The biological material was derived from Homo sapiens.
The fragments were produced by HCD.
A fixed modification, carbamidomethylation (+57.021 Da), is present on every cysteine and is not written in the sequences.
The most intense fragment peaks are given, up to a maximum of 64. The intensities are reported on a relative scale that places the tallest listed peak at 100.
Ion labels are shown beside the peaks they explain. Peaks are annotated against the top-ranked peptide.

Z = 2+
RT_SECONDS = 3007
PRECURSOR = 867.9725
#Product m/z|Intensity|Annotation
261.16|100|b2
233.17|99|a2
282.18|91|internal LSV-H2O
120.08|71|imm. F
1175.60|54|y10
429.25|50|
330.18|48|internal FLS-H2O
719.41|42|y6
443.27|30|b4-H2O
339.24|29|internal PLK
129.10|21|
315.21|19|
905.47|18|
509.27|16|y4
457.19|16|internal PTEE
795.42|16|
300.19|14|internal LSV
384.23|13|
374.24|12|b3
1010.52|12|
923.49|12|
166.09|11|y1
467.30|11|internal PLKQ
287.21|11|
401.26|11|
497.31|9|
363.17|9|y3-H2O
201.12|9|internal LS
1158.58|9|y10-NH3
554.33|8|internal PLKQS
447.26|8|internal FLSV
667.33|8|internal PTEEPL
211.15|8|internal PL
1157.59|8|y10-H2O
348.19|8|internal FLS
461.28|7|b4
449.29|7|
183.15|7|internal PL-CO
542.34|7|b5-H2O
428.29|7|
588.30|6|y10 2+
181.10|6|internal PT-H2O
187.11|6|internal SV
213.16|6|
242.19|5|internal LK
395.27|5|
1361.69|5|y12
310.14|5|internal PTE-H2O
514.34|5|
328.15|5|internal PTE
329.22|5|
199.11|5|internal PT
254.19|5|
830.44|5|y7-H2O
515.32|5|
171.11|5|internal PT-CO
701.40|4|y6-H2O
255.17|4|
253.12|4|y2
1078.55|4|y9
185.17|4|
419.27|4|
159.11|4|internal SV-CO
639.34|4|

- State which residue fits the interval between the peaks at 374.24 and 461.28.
  The gap comes to 87.04. The residue that fits is serine (S), residue mass 87.03.

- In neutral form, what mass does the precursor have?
  Multiplying (m/z − 1.00728) by 2 gives a neutral mass of 1733.930 Da.

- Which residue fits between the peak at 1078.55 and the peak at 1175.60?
  Taking the difference yields 97.05, in agreement with proline (P), residue mass 97.05.

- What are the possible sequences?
  LFLSVPTEEPLKQSF (confidence 99%)